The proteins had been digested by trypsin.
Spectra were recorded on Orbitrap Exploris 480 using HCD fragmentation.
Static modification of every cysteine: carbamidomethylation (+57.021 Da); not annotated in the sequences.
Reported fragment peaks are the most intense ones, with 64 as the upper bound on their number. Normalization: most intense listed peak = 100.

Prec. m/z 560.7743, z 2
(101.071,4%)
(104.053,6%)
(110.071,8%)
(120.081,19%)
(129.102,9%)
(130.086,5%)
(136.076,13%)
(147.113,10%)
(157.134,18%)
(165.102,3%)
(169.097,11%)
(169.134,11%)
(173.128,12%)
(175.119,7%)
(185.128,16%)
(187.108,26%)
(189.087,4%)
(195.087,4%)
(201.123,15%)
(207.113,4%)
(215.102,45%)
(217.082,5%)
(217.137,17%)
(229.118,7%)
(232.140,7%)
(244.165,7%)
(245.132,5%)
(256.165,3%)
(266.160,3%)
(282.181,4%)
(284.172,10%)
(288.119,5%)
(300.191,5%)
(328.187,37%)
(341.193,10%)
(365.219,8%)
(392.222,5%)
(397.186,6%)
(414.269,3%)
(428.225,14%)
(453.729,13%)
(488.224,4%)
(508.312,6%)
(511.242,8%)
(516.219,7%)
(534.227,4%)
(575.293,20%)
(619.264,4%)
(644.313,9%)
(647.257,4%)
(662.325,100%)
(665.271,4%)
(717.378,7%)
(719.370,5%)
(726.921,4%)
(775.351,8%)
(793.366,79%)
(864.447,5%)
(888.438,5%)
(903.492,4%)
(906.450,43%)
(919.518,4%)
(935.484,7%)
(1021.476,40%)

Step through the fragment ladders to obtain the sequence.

Since the precursor at m/z 560.7743 has charge 2+, its neutral mass is 1119.534 Da.

y series from the C-terminal end, starting value H2O + H+ (19.018):
y1 147.113: +128.095 = K
y2 284.172: +137.059 = H
y3 341.193: +57.021 = G
y4 428.225: +87.032 = S
y5 575.293: +147.068 = F
y6 662.325: +87.032 = S
y7 793.366: +131.041 = M
y8 906.450: +113.084 = L/I
y9 1021.476: +115.026 = D
From the end of the y ladder to the whole peptide (MH+): 99.07 = V

Series: b; read from: N-terminus; start: a proton (1.007):
b2 215.102: +214.095 = a gap (could be D + V, in either order)
b3 328.187: +113.085 = L/I

This spectrum was matched to VDLMSFSGHK, which has a computed mass of 1119.538 Da. Note that the steps do not separate L from I.

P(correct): 0.99
Ions assigned:
Imm-M: 104.053
Imm-H: 110.071
Imm-F: 120.081
y1-H2O: 129.102
y1-NH3: 130.086
y1: 147.113
a2: 187.108
GH internal: 195.087
DL-CO internal: 201.123
b2: 215.102
LM-CO internal: 217.137
DL internal: 229.118
LM internal: 245.132
y2-H2O: 266.160
y2: 284.172
a3: 300.191
b3: 328.187
y3: 341.193
y7^2+: 397.186
y4: 428.225
y8^2+: 453.729
y9^2+: 511.242
y5: 575.293
y6-H2O: 644.313
y6: 662.325
y7-H2O: 775.351
y7: 793.366
y8-H2O: 888.438
y8: 906.450
y9: 1021.476